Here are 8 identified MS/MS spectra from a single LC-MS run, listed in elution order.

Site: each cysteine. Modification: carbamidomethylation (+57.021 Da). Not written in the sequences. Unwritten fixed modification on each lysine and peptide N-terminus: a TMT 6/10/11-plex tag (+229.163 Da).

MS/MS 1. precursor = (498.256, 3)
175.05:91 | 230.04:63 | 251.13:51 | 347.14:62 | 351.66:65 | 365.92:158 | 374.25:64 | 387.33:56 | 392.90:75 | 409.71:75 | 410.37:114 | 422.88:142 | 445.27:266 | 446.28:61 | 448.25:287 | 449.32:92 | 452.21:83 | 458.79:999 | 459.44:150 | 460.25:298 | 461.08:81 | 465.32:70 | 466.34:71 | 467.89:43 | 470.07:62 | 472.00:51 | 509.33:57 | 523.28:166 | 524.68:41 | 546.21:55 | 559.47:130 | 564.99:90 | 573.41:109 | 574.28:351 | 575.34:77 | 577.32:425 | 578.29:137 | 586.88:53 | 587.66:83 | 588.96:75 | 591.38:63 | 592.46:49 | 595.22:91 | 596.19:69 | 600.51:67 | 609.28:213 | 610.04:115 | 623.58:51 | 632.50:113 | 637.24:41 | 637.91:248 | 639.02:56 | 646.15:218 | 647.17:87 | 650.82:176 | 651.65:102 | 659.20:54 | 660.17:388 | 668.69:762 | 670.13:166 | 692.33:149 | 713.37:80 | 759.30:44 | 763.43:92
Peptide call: SGAERADETATR (near certain, 99%)
Formula: C56[13C]4H102N19[15N]O24
Bonds covered: 10 of 11
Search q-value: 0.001
From protein: tryptophan--tRNA ligase (PCAL00307_LOCUS22650, A0A7S4EDW2)
Species: Pelagomonas calceolata
Order taken from the database: T9-A10
Peak annotations:
y1+: 175.05
b5++: 365.92
b2+: 374.25
b3+: 445.27
b3+ isotope: 446.28
y4+: 448.25
y4+ isotope: 449.32
b7++: 458.79
y8++: 460.25
b8++: 523.28
y9++: 524.68
b9-H2O++: 564.99
b4+: 574.28
b4+ isotope: 575.34
y5+: 577.32
y5+ isotope: 578.29
y11++: 588.96
b10++: 609.28
b11-H2O++: 650.82
b11++: 660.17
y6+: 692.33
b5-NH3+: 713.37
y7+: 763.43

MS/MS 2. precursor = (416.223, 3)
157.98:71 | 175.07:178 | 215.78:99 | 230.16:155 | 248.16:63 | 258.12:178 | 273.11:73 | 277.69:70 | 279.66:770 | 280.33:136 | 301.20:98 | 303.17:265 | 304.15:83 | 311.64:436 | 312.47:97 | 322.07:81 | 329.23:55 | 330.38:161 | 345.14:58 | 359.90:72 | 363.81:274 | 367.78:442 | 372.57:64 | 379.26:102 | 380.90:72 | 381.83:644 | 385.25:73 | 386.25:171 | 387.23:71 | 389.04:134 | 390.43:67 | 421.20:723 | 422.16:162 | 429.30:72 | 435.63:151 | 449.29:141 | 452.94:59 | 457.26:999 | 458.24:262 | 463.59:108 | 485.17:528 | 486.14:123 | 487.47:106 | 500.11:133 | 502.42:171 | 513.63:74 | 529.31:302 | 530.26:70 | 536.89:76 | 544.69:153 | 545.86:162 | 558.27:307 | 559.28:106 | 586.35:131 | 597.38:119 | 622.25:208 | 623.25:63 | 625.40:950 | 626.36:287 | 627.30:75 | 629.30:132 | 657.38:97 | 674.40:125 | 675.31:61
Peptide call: VGAPAHYM(+15.99)R (near certain, 98%)
Formula: C52[13C]4H88N15[15N]O14S
Bonds covered: 8 of 8
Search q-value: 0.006
From protein: Plastid light harvesting protein (PECAL_2P08930, A0A8J2WUK1)
Species: Pelagomonas calceolata
Order taken from the database: none
Peak annotations:
y1+: 175.07
b4++: 277.69
a1+: 301.20
y4++: 311.64
y2+: 322.07
b1+: 329.23
b6++: 381.83
b2+: 386.25
a3+: 429.30
b3+: 457.26
b3+ isotope: 458.24
y3+: 485.17
y3+ isotope: 486.14
b8++: 536.89
y4+: 622.25
y4+ isotope: 623.25
b5+: 625.40
b5+ isotope: 626.36

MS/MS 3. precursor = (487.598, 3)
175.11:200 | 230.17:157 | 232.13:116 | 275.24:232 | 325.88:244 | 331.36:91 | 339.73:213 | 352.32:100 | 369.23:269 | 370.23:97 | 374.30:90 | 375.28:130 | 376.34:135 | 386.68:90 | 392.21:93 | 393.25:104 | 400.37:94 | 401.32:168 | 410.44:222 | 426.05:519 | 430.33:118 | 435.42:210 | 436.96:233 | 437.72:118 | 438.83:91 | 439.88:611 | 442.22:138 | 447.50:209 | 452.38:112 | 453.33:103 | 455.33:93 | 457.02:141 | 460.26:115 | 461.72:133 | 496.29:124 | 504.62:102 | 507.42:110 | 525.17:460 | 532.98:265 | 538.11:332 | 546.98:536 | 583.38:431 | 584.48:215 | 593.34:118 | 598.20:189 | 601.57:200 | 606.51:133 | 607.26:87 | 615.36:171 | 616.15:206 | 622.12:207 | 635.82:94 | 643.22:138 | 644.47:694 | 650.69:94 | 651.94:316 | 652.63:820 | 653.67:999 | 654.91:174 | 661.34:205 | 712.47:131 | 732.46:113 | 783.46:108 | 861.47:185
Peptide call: YREAELTHGR (near certain, 99%)
Formula: C60[13C]4H102N19[15N]O19
Bonds covered: 9 of 9
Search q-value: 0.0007
From protein: Uncharacterized protein (PECAL_4P16890, A0A8J2X157)
Species: Pelagomonas calceolata
Order taken from the database: none
Peak annotations:
y1+: 175.11
y2+: 232.13
b2++: 275.24
b3++: 339.73
y3+: 369.23
y3+ isotope: 370.23
b4++: 375.28
y7++: 392.21
b1+: 393.25
b5++: 439.88
y8++: 457.02
b6++: 496.29
b7-H2O++: 538.11
b7++: 546.98
y5+: 583.38
y5+ isotope: 584.48
b8++: 615.36
b3-NH3+: 661.34
y6+: 712.47
b4-NH3+: 732.46
y7+: 783.46

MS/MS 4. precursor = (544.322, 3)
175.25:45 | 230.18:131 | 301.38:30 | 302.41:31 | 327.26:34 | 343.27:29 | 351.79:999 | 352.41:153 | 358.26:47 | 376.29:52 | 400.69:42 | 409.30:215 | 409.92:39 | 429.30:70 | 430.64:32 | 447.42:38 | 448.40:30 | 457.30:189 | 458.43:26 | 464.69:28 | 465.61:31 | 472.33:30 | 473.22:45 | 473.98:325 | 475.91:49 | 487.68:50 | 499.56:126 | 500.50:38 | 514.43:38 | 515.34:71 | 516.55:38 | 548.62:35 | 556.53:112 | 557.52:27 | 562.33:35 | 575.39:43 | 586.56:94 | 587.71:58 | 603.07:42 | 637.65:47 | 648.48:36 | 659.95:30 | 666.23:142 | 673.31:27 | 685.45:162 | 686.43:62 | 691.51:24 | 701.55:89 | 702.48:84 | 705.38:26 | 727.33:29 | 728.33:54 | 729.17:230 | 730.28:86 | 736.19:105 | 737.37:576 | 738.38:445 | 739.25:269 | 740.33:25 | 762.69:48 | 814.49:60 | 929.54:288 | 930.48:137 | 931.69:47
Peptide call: AGVVEEDVAKR (near certain, 99%)
Formula: C65[13C]8H125N17[15N]2O22
Bonds covered: 8 of 10
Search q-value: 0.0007
Order taken from the database: V8-K10
Peak annotations:
y1+: 175.25
b1+: 301.38
y4++: 351.79
b2+: 358.26
y5++: 409.30
a3+: 429.30
b3+: 457.30
b3+ isotope: 458.43
y6++: 473.98
y2-H2O+: 514.43
b4+: 556.53
b4+ isotope: 557.52
y10++: 666.23
b5+: 685.45
b5+ isotope: 686.43
y4+: 702.48
b10++: 729.17
b6+: 814.49
b7+: 929.54
b7+ isotope: 930.48

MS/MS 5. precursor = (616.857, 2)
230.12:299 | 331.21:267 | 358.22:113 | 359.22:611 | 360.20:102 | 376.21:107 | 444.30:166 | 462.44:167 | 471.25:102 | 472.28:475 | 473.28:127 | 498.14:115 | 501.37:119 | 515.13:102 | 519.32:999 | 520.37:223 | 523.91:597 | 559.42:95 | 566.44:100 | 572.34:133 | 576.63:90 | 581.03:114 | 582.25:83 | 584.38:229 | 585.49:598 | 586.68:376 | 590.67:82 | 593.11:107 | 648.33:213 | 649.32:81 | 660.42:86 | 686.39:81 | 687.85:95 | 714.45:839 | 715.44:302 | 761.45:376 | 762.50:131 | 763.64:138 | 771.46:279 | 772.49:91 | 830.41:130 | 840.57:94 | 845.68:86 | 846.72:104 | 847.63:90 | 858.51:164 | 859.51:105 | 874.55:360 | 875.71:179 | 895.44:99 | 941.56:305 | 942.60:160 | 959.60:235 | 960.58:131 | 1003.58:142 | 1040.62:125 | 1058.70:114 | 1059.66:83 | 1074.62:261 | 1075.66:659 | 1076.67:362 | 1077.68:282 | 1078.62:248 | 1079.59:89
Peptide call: EILEGSTVR (near certain, 99%)
Formula: C50[13C]4H94N13[15N]O18
Bonds covered: 8 of 8
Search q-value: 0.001
From protein: ATPase F1/V1/A1 complex alpha/beta subunit N-terminal domain-containing protein (PCAL00307_LOCUS3407, A0A7S4E463)
Species: Pelagomonas calceolata
Order taken from the database: none
Peak annotations:
a1+: 331.21
y3-NH3+: 358.22
b1+: 359.22
b1+ isotope: 360.20
a2+ or y4-H2O+: 444.30
y4+: 462.44
b2+: 472.28
b2+ isotope: 473.28
y5+: 519.32
y5+ isotope: 520.37
b3+: 585.49
y6+: 648.33
y6+ isotope: 649.32
b4+: 714.45
b4+ isotope: 715.44
y7+: 761.45
y7+ isotope: 762.50
b5+: 771.46
b5+ isotope: 772.49
b6-H2O+: 840.57
b6+: 858.51
b6+ isotope: 859.51
y8+: 874.55
y8+ isotope: 875.71
b7-H2O+: 941.56
b7-H2O+ isotope: 942.60
b7+: 959.60
b7+ isotope: 960.58
b8-H2O+: 1040.62
b8+: 1058.70
b8+ isotope: 1059.66

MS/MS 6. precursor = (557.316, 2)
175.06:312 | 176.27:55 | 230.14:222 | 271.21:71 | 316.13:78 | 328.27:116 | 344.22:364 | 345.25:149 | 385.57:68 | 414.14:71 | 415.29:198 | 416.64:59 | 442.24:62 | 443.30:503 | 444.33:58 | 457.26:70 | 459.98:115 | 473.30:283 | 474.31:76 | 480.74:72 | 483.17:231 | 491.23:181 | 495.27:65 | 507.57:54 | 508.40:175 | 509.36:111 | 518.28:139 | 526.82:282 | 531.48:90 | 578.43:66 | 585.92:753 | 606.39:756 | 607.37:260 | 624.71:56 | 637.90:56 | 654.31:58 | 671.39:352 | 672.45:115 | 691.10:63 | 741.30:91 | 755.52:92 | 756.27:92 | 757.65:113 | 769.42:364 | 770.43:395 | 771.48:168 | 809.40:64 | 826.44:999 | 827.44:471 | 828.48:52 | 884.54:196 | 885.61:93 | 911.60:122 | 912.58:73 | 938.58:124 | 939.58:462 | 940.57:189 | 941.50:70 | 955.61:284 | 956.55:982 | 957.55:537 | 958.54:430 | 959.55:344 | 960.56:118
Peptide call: NVYYGIR (near certain, 99%)
Formula: C49[13C]4H81N12[15N]O13
Bonds covered: 6 of 6
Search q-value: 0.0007
Order taken from the database: none
Peak annotations:
y1+: 175.06
y2-NH3+: 271.21
a1+: 316.13
y3-NH3+: 328.27
b1+: 344.22
y3+: 345.25
a2+: 415.29
b2+: 443.30
b2+ isotope: 444.33
y4-NH3+: 491.23
y4+: 508.40
a3+: 578.43
b3+: 606.39
b3+ isotope: 607.37
y5-NH3+: 654.31
y5+: 671.39
y5+ isotope: 672.45
b4+: 769.42
y6+: 770.43
y6+ isotope: 771.48
b5-NH3+: 809.40
b5+: 826.44
b5+ isotope: 827.44
b6+: 939.58
b6+ isotope: 940.57

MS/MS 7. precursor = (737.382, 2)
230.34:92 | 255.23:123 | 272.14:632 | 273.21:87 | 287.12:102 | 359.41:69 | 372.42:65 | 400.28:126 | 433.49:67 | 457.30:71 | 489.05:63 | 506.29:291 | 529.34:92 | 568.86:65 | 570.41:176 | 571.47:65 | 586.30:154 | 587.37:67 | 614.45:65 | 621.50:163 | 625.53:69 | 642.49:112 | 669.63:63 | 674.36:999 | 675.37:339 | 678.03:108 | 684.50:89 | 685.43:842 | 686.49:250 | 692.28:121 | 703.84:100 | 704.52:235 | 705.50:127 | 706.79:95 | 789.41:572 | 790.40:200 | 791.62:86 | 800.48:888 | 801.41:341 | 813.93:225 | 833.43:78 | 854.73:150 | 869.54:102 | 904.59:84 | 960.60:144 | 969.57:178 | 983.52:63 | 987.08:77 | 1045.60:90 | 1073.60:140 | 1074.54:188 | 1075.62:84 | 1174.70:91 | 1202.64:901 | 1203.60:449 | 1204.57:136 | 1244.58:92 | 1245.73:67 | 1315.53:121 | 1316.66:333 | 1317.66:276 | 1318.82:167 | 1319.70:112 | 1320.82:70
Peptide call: GLGLDDCLEPR (near certain, 99%)
Formula: C59[13C]4H105N16[15N]O21S
Bonds covered: 9 of 10
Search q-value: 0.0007
From protein: RuvB-like helicase (PCAL00307_LOCUS14350, A0A7S4E9J7)
Species: Pelagomonas calceolata
Order taken from the database: P10-R11
Peak annotations:
y2-NH3+: 255.23
y2+: 272.14
b1+: 287.12
a2+: 372.42
b2+: 400.28
b3+: 457.30
b4+: 570.41
b4+ isotope: 571.47
y5+: 674.36
y5+ isotope: 675.37
b5+: 685.43
b5+ isotope: 686.49
y6+: 789.41
y6+ isotope: 790.40
b6+: 800.48
b6+ isotope: 801.41
b7+: 960.60
a8+: 1045.60
b8+: 1073.60
y9+: 1074.54
y9+ isotope: 1075.62
b9+: 1202.64
b9+ isotope: 1203.60

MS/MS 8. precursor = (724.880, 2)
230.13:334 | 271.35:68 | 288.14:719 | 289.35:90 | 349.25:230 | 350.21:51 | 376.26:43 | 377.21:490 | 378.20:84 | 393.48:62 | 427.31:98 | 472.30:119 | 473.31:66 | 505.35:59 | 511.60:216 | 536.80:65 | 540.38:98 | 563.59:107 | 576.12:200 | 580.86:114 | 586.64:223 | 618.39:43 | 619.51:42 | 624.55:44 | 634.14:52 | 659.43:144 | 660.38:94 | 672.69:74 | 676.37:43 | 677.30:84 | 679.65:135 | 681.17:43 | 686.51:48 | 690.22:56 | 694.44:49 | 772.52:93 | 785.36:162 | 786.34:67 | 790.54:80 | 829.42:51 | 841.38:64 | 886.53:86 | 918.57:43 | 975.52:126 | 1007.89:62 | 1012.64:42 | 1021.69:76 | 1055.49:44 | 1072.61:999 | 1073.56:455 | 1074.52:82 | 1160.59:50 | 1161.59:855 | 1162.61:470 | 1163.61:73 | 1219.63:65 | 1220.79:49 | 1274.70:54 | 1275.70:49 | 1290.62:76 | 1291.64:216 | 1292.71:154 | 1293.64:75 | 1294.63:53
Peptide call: FPGQLNCDLR (near certain, 99%)
Formula: C60[13C]4H102N17[15N]O18S
Bonds covered: 8 of 9
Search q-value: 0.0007
Order taken from the database: C7-D8
Peak annotations:
y2+: 288.14
a1+: 349.25
b1+: 377.21
b1+ isotope: 378.20
y9++: 536.80
b4+: 659.43
y5+: 677.30
b5+: 772.52
y6+: 790.54
b6+: 886.53
y7+: 918.57
y8+: 975.52
y9-NH3+: 1055.49
y9+: 1072.61
y9+ isotope: 1073.56
b8+: 1161.59
b8+ isotope: 1162.61
b9+: 1274.70
b9+ isotope: 1275.70

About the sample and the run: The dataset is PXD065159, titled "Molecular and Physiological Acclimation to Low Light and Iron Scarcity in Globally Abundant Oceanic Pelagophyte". This one is from Pelagomonas calceolata. The study examines how the marine pelagophyte Pelagomonas calceolata acclimates to combined iron and light limitation. Cultures grown at high or low light and iron replete, deplete, or iron-resupplied were sampled at day and night for TMT-labelled proteomics, pooled into five TMT 10-plex sets with internal reference channels and fractionated by high-pH chromatography. Peptides were produced with trypsin as the protease. The instrument in this experiment was LTQ Orbitrap Velos; ions were fragmented by CID. Expect fragment mass errors of up to 0.5 m/z.